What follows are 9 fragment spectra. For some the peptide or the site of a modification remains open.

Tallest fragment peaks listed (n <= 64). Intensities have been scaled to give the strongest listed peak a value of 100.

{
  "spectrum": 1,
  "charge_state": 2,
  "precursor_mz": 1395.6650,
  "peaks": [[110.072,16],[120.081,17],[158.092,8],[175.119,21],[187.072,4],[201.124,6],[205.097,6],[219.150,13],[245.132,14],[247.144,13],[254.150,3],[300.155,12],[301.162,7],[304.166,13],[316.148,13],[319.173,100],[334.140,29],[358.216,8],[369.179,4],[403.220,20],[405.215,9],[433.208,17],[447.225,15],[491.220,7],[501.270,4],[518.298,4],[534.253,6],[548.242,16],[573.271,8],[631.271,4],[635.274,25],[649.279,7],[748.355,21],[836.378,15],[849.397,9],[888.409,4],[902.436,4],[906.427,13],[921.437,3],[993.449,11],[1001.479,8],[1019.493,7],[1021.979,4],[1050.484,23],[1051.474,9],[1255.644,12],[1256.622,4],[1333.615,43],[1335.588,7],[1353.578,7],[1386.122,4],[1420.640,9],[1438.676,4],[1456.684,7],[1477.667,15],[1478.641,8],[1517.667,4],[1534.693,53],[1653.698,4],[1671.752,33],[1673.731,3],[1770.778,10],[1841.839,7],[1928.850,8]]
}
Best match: VFGELSDLSAVHGGSPWGSGTLSGGDGSR isolated at M+1, 0.99
Explained intensity: 82% | Source protein: Non-anchored cell wall protein 4 (ncw-4, Q7SHF6) | Location: 150-178 | Species: Neurospora crassa | Order not fixed by the main ion series: V1-F2, L5-D7, P16-W17, T21-L22, G25-D26, G27-S28
Fragment ions:
319.173  y3+
1534.693  y17+
1333.615  y14+
1671.752  y18+
334.140  int FGE
635.274  y7+
1050.484  y12+
748.355  b7+
175.119  y1+
120.081  imm. F
433.208  b4+
548.242  y6+
110.072  imm. H
1477.667  y16+
836.378  y18++
447.225  int FGEL
316.148  int LSD
304.166  b3+
219.150  a2+
247.144  b2+
906.427  y10+
300.155  int GEL
1255.644  b12+
993.449  y11+
405.215  a4+
849.397  y9+
1420.640  y15+
1001.479  b10-H2O+
158.092  y1-NH3+
1928.850  y21+
1456.684  b15+
1841.839  y20+
491.220  y5+
1019.493  b10+
301.162  y3-H2O+
201.124  int LS
205.097  int FG
888.409  y10-H2O+
187.072  int GE
1438.676  b15-H2O+
1517.667  y17-NH3+
921.437  y20++

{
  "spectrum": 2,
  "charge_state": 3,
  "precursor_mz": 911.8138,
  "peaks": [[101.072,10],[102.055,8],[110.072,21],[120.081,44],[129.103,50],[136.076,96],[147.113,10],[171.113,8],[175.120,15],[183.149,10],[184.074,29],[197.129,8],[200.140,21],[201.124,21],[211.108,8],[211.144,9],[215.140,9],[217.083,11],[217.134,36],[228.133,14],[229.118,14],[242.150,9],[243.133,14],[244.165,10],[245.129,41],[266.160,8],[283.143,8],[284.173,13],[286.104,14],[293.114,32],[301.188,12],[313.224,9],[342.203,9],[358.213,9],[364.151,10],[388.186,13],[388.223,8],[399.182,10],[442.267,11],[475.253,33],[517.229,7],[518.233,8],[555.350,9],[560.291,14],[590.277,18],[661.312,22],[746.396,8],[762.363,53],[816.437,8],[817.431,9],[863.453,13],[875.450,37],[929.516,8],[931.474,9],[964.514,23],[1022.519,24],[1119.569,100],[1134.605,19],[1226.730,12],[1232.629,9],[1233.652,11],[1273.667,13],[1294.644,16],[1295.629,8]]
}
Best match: AKIELSSSLQTDINLPFITADSSGPK isolated at M+1, 0.55; alternatively AKIELSSSLQTDIN[Deamidated]LPFITADSSGPK, 0.45
A deamidated peptide is hard to tell from a heavier isotope of the unmodified one.
Source protein: Iron-sulfur cluster biogenesis chaperone, mitochondrial (hsp70-5, Q7RVX2) | Location: 307-332 | Species: Neurospora crassa
Fragment ions (best match):
1119.569  y11+
762.363  y8+
129.103  y1-H2O+
120.081  imm. F
875.450  y9+
475.253  y5+
1022.519  y10+
661.312  y7+
200.140  b2+
590.277  y6+
560.291  y11++
1273.667  b12+
301.188  y3+
442.267  b4+
244.165  y2+
101.072  imm. Q
147.113  y1+
555.350  b5+
358.213  int LPF
313.224  b3+
388.223  y4+
102.055  imm. E
816.437  b8+

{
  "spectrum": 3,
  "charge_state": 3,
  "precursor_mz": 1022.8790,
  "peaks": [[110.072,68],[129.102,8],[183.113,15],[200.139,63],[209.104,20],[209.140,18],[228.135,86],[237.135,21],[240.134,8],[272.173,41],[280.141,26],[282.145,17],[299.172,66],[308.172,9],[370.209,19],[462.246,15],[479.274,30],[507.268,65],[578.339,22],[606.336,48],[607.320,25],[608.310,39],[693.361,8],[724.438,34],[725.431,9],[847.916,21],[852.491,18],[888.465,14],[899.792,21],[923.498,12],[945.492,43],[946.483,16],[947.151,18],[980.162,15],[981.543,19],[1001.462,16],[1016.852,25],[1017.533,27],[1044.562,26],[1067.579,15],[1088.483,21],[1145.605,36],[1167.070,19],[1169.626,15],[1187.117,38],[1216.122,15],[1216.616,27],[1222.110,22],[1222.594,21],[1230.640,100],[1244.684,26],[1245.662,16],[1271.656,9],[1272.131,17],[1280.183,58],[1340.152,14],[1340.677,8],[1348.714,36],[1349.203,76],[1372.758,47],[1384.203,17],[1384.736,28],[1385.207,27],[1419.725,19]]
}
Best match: NLAAHVSPAFRVEEGDKVTVGQC[Carbamidomethyl]RPLSK isolated at M+1, 0.90
Explained intensity: 63% | Source protein: 40S ribosomal protein S11 (NCU03102, Q7SFZ2) | Location: 111-138 | Species: Neurospora crassa | Order not fixed by the main ion series: N1-L2, P8-D16, Q22-K28
Fragment ions:
1230.640  y22++
228.135  b2+
110.072  imm. H
299.172  b3+
507.268  b5+
200.139  a2+
1280.183  y23++
606.336  b6+
1372.758  y12+
945.492  y8+
1187.117  y21++
1145.605  y10+
1348.714  y24++
479.274  a5+
1244.684  y11+
1044.562  y9+
280.141  int AAH
1016.852  prec-NH3+++
1222.110  y22-NH3++
578.339  a6+
237.135  int HV
209.104  int AH
1419.725  y26++
370.209  b4+
209.140  int HV-CO
1384.203  y25++
282.145  b3-NH3+
1245.662  b12-H2O+
888.465  y7+
1271.656  y23-NH3++
308.172  int AHV
129.102  y1-H2O+
693.361  b7+

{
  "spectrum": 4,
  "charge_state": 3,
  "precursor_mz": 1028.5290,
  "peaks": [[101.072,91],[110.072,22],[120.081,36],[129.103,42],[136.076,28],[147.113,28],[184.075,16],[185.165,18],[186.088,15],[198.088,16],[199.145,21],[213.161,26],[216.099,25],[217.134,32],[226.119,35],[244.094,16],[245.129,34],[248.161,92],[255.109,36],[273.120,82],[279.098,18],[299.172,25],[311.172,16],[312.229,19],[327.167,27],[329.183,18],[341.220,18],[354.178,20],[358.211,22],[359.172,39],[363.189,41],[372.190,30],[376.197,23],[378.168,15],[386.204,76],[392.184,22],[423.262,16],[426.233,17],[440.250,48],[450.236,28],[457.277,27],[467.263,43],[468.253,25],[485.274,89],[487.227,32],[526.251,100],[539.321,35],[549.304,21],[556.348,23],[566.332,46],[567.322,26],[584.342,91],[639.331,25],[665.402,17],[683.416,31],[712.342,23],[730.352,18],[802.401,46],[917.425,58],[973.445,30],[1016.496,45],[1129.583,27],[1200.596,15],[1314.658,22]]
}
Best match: GSQLVVVPFNQGSVQDINALVDYIYDTK isolated at M+1, 0.95
Explained intensity: 79% | Source protein: Fatty acid synthase subunit alpha (cel-1, V5IMT9) | Location: 700-727 | Species: Neurospora crassa | Order not fixed by the main ion series: G1-Q3, P8-I17, N18-A19
Fragment ions:
526.251  y4+
248.161  y2+
584.342  b6+
101.072  imm. Q
485.274  b5+
273.120  b3+
386.204  b4+
917.425  y7+
802.401  y6+
566.332  b6-H2O+
1016.496  y8+
467.263  b5-H2O+
129.103  y1-H2O+
363.189  y3+
359.172  int PFN
255.109  b3-H2O+
120.081  imm. F
245.129  a3+
683.416  b7+
372.190  int QGSV
136.076  imm. Y
147.113  y1+
457.277  a5+
1129.583  y9+
213.161  int LV
567.322  b6-NH3+
468.253  b5-NH3+
299.172  int INA
216.099  int SQ
639.331  y5+
556.348  a6+
1314.658  y11+
392.184  int DYI
358.211  a4+
199.145  int VV
312.229  int LVV
329.183  int SQL
341.220  int QLV
279.098  int DY
185.165  int LV-CO
665.402  b7-H2O+
244.094  int QD
198.088  int SQ-H2O
311.172  int SQL-H2O
186.088  int QG
378.168  int VDY

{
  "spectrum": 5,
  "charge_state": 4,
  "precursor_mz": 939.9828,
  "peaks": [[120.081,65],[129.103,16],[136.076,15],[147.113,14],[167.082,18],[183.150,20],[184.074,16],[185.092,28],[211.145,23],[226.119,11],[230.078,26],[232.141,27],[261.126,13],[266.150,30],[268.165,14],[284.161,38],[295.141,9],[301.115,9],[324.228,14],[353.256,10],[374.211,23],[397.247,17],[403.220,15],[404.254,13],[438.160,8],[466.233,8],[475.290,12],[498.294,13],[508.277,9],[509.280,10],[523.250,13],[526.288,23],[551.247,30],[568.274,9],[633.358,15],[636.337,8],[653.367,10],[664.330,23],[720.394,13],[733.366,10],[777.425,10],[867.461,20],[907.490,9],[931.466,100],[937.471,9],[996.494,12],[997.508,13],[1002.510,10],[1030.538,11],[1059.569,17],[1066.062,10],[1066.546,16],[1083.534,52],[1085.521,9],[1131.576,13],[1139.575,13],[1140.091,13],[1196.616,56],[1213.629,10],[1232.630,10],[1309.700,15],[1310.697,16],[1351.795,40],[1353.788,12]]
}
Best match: KHVRPGLLSMAN[Deamidated]AGPNTNGSQFFVTTVPTSWLDGR, 0.40; alternatively KHVRPGLLSMANAGPNTN[Deamidated]GSQFFVTTVPTSWLDGR, 0.35; alternatively KHVRPGLLSMANAGPN[Deamidated]TNGSQFFVTTVPTSWLDGR, 0.05; alternatively none of these, 0.20
Source protein: Peptidyl-prolyl cis-trans isomerase, mitochondrial (csr-1, P10255) | Location: 146-180 | Species: Neurospora crassa
Fragment ions (best match):
931.466  y8+
120.081  imm. F
232.141  y2+
1066.546  b21++
268.165  int PGL
997.508  y18-H2O++
1140.091  b22++
1131.576  y10+
226.119  int AGP
1030.538  y9+
1232.630  y11+
1002.510  b20++
1213.629  b23++
733.366  y6+
653.367  b12++
466.233  y8++

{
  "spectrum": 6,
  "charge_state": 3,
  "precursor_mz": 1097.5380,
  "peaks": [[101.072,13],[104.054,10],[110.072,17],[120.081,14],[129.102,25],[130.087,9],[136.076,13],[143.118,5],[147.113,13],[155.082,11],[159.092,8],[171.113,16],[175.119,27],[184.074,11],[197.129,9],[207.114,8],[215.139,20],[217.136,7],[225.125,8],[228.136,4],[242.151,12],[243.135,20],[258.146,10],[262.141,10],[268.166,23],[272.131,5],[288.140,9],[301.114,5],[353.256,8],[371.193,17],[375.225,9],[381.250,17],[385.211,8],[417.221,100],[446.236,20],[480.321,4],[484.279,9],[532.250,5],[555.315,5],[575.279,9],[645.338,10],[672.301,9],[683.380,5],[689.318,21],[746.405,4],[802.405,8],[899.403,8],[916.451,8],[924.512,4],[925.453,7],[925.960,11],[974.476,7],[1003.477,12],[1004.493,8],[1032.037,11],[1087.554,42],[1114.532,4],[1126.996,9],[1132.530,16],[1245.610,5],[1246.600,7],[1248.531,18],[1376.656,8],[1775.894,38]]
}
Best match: VAAEIAQQLENGETGIMGVMIESNINEGNQK isolated at M+3, 0.70; alternatively VAAEIAQQLEN[Deamidated]GETGIMGVMIESNINEGNQK isolated at M+2, 0.30
A deamidated peptide is hard to tell from a heavier isotope of the unmodified one.
Source protein: Phospho-2-dehydro-3-deoxyheptonate aldolase (aro-7, Q7SCQ0) | Location: 297-327 | Species: Neurospora crassa
Fragment ions (best match):
129.102  y1-H2O+
689.318  y6+
446.236  y4+
371.193  b4+
1132.530  y10+
171.113  b2+
101.072  imm. Q
147.113  y1+
242.151  b3+
1003.477  y9+
104.054  imm. M
258.146  y2-NH3+
575.279  y5+
484.279  b5+
288.140  y5++
130.087  y1-NH3+
672.301  y6-NH3+
916.451  y8+
802.405  y7+
385.211  int AAEI
1376.656  y12+
555.315  b6+
683.380  b7+
143.118  a2+
1245.610  y11+
301.114  int ENG
924.512  b9+

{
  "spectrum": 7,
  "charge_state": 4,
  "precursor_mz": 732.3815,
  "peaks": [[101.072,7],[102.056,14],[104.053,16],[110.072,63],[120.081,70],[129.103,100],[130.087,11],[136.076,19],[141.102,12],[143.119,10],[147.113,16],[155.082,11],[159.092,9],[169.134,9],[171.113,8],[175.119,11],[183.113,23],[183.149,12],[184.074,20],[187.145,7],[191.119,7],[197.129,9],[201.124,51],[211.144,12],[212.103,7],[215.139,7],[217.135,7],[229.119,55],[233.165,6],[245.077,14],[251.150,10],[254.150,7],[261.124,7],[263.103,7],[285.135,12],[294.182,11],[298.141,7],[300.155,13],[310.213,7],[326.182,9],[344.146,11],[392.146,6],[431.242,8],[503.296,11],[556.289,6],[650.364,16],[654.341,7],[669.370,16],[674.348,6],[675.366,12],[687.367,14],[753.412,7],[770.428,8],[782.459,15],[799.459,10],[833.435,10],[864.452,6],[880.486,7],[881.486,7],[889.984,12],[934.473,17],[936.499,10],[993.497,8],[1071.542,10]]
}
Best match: LDAFDEVVKEPGLEVVLHTASPFHFK isolated at M+2, 0.90
Explained intensity: 51% | Source protein: Ketoreductase (NCU03358, Q7RXD8) | Location: 65-90 | Species: Neurospora crassa | Order not fixed by the main ion series: L1-D2, F4-E10, P11-L17, A20-S21, P22-F23
Fragment ions:
129.103  y1-H2O+
120.081  imm. F
110.072  imm. H
229.119  b2+
201.124  a2+
934.473  y8+
147.113  y1+
102.056  imm. E
300.155  b3+
889.984  y16++
675.366  y5+
130.087  y1-NH3+
294.182  y2+
344.146  int DEV
833.435  y7+
1071.542  y9+
431.242  y3+
392.146  int FDE

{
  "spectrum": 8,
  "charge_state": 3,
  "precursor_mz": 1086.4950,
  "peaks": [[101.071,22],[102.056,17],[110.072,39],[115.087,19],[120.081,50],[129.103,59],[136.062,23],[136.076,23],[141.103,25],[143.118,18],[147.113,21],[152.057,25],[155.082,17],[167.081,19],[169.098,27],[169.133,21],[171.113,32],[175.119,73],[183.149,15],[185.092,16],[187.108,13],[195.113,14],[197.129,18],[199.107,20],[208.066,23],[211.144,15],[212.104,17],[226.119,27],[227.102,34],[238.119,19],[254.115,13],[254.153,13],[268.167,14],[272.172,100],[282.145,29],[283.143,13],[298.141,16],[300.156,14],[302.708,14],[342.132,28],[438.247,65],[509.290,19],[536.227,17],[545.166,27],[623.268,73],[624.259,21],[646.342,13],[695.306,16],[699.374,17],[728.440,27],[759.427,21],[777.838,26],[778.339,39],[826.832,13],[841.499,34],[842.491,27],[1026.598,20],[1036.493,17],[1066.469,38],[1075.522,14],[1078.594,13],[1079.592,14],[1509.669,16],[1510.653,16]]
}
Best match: STKTEVLPVAPPSPEDPEWEDQSEAPS[Phospho]PR isolated at M+2, 0.85; alternatively none of these, 0.15
Explained intensity: 37% | Source protein: AMI1 protein (eat-3, Q7SDY4) | Location: 491-519 | Species: Neurospora crassa | Order not fixed by the main ion series: S1-V6, P8-A10, P11-A25, P26-S27
Fragment ions:
272.172  y2+
623.268  int PPSPED
175.119  y1+
438.247  y4-H3PO4+
1066.469  y19-H3PO4++
282.145  int PPS
342.132  int PED
101.071  imm. Q
759.427  b7+
1026.598  b10+
509.290  y5-H3PO4+
102.056  imm. E
536.227  y4+
298.141  int EAP
1509.669  y13-H3PO4+
268.167  int PVA
300.156  b3-NH3+
646.342  b6+

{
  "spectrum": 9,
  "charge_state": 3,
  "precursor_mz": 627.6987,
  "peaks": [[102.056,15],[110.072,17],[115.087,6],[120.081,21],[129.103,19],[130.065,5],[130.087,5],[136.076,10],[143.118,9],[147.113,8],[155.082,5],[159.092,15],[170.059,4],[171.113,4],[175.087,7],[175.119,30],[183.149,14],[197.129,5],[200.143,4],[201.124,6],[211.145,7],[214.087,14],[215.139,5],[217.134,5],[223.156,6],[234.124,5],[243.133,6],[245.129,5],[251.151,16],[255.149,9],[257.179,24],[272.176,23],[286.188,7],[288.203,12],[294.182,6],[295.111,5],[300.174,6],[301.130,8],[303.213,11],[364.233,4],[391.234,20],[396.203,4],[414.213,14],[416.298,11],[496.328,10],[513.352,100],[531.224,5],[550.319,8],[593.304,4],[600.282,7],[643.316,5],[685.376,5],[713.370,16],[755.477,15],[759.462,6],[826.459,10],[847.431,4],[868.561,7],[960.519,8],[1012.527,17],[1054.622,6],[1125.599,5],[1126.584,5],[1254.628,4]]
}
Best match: WILHYIADLEIPIKR isolated at M+1, 0.99
Explained intensity: 65% | Source protein: Phosphomannomutase (sec53, Q7SCR9) | Location: 121-135 | Species: Neurospora crassa | Order not fixed by the main ion series: W1-I2, L3-H4, A7-D8, E10-I11
Fragment ions:
513.352  y4+
175.119  y1+
257.179  y4++
272.176  a2+
1012.527  b8+
110.072  imm. H
713.370  b5+
251.151  int LH
159.092  imm. W
102.056  imm. E
755.477  y6+
414.213  int LHY
183.149  int IP-CO
416.298  y3+
303.213  y2+
136.076  imm. Y
496.328  y4-NH3+
826.459  b6+
301.130  int HY
550.319  b4+
868.561  y7+
286.188  y2-NH3+
211.145  int IP
1054.622  y9+
300.174  b2+
243.133  int LE
223.156  int LH-CO
1125.599  b9+
215.139  int LE-CO
364.233  int ILH
200.143  y3-NH3++

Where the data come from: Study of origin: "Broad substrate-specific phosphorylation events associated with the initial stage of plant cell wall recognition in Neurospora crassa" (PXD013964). Taxonomy: Neurospora crassa. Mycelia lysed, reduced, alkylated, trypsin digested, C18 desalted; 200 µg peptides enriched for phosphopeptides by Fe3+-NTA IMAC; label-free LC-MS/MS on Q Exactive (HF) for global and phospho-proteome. enzyme=trypsin.